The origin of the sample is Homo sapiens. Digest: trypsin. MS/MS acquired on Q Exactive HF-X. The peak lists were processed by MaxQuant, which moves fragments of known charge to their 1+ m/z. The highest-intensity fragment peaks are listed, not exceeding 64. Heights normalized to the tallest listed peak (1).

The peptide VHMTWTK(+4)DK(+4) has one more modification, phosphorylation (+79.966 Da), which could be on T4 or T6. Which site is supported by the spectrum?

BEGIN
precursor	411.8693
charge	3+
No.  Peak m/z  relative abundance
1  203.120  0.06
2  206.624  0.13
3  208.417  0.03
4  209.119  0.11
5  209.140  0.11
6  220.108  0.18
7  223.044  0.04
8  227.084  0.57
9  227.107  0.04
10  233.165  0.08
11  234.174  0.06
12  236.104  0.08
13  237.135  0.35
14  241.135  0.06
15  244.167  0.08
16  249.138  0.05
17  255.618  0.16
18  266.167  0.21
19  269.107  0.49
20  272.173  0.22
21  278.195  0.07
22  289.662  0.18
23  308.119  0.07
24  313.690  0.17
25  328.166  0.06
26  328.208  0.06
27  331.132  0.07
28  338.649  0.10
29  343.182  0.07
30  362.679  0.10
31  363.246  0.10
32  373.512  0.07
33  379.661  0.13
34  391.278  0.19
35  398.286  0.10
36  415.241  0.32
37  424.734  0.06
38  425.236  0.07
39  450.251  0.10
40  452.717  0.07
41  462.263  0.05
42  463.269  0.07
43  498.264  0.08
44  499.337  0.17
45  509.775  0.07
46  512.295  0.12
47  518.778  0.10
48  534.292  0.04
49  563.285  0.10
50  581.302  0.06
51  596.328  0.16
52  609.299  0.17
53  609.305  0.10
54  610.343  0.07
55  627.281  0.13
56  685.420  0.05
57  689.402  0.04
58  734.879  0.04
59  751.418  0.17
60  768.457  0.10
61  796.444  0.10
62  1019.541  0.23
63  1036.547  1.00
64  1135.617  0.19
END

The modification sits at T4, so the peptide is VHMT(ph)WTK(+4)DK(+4). The assignment to T4 agrees with y(4) at 499.337 and y(5) at 685.420, while the assignment to T6 does not.

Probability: 0.99
Peak annotations: {"209.140": "a(2)", "237.135": "b(2)", "249.138": "y(2)-NH3", "266.167": "y(2)", "398.286": "y(3)", "450.251": "y(7)-H3PO4++", "499.337": "y(4)", "518.778": "y(8)-H3PO4++", "685.420": "y(5)", "768.457": "y(6)-H3PO4", "1036.547": "y(8)-H3PO4"}